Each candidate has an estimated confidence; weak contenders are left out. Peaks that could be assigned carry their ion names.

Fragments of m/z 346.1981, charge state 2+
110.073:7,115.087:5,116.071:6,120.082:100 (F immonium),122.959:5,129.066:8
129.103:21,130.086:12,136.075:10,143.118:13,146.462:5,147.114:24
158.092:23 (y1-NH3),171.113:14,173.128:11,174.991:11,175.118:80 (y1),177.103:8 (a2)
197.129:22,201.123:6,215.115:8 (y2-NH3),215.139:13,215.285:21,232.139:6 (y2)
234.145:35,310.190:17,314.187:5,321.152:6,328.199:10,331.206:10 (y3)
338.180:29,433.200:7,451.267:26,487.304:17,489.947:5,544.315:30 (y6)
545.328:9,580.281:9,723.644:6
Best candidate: FGGVVGR, probability 0.98
Mods: none | Theoretical neutral mass: 690.3813 Da | Precursor error: +0.5 ppm | Matched intensity: 40% | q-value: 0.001 | Order taken from the database: G2-V4

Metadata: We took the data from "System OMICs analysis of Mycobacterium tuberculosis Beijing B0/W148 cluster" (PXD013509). The sample is from Mycobacterium tuberculosis. Protease for the digest: trypsin. Spectra from Q Exactive.